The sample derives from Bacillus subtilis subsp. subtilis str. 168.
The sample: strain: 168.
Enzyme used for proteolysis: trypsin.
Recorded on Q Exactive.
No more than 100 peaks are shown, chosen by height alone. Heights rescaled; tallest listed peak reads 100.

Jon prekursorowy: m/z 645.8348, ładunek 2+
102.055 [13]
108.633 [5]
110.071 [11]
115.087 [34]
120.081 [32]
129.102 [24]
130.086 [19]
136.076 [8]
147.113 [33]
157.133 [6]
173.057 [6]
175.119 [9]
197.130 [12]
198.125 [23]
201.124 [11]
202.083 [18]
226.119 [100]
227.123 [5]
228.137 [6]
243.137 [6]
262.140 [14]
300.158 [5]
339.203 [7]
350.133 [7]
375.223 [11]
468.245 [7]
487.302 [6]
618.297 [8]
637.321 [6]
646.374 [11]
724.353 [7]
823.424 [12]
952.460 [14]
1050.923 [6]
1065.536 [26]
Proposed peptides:
#1 PQIEVSFDIDK - confident
Mods: none
Elemental formula: C58H91N13O20
Monoisotopic mass: 1289.6503 Da
Error: +3.7 ppm
Explained intensity: 68%
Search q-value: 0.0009
Observed mass: 1289.655 Da
Ion assignments:
102.055	imm(E)
120.081	imm(F)
129.102	y1-H2O
130.086	y1-NH3
147.113	y1
198.125	a2
226.119	b2
227.123	b2 M+1
262.140	y2
339.203	b3
350.133	int. SFD
375.223	y3
468.245	b4
637.321	y5
724.353	y6
823.424	y7
952.460	y8
1065.536	y9